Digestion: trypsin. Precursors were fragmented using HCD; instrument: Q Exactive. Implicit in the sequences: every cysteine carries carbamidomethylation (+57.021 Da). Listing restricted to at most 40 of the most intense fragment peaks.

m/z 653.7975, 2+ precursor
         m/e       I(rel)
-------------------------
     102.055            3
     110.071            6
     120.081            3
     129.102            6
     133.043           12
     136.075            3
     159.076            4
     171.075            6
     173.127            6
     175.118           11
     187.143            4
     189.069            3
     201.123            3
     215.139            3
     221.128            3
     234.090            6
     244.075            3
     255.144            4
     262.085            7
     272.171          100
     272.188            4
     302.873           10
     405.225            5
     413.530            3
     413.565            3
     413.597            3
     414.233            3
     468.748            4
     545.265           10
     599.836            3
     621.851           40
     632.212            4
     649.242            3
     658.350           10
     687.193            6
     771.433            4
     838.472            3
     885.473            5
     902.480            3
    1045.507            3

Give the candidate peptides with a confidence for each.
CTCNLLGTDPR
How sure: confident, 99%
Not ruled out: none in contention

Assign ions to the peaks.
272.17 [y2+] | 133.04 [a1+] | 175.12 [y1+] | 545.27 [y5+] | 658.35 [y6+] | 262.09 [b2+] | 234.09 [a2+] | 885.47 [y8+] | 255.14 [y2-NH3+] | 632.21 [b5-NH3+] | 771.43 [y7+] | 159.08 [int. GT] | 1045.51 [y9+] | 649.24 [b5+] | 244.08 [b2-H2O+]

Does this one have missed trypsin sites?
No.